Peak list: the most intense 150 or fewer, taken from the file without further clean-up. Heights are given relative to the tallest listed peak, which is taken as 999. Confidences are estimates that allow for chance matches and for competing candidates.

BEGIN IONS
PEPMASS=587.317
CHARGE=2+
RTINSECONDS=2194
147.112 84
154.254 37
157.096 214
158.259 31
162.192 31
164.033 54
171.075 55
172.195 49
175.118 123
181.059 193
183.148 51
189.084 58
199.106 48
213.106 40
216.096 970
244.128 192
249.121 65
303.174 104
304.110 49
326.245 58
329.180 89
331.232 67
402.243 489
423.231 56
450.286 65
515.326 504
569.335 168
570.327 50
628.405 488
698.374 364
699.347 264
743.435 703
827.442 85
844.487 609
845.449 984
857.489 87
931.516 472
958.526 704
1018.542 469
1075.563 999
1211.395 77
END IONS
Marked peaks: 147.112 = y1; 216.096 = b2; 329.180 = b3; 331.232 = y3; 423.231 = y7^2+; 569.335 = y5; 698.374 = y6; 827.442 = y7-18; 845.449 = y7; 958.526 = y8
Likeliest peptide: SQLFETHLAK
Estimated confidence: almost certain, 99%
PTMs: none | Formula: C53H84N14O16 | Calculated monoisotopic mass: 1172.6190 Da

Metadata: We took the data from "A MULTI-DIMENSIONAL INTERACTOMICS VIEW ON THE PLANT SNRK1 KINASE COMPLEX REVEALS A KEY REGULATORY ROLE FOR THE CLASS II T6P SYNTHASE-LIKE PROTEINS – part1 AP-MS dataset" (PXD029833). The sample material stems from Arabidopsis thaliana. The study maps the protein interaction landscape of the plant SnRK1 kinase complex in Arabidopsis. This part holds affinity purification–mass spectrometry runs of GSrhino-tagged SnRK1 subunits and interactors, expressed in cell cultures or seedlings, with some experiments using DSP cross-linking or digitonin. Protease used: trypsin.